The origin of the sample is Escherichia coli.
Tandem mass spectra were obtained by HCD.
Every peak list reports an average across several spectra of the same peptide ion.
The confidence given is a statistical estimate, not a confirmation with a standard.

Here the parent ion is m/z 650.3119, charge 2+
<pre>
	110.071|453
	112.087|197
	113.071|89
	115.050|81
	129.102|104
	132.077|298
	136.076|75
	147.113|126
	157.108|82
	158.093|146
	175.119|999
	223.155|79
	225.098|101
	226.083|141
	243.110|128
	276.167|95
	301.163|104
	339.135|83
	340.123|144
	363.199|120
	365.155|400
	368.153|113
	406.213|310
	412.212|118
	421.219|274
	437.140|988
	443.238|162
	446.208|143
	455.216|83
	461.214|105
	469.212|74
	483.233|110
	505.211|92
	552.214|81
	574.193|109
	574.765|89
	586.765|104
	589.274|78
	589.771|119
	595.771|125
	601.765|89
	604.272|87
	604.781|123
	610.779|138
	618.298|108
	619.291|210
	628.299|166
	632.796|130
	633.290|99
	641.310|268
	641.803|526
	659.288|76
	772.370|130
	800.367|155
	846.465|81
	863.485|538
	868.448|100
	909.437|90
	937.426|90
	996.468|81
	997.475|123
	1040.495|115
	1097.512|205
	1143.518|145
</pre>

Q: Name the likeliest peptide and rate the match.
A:
1) NQGDHLLHSTR with a sodium ion in place of a proton (+21.982 Da) (unlocalised) 0.99

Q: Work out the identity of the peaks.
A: imm(H) 110.071; imm(R-NH3) 112.087; y1-H2O 157.108; y1-NH3 158.093; y1 175.119; b2-H2O 225.098; b2-NH3 226.083; b2 243.110; y2 276.167; y3 363.199; b4 437.140; b8(2+) 469.212; y4-NH3 483.233; b5 574.193; precursor-H2O(2+) 641.310; precursor-NH3(2+) 641.803; a7 772.370; b7 800.367; y7-NH3 846.465; y7 863.485; a8 909.437; b8 937.426; y9-NH3 1040.495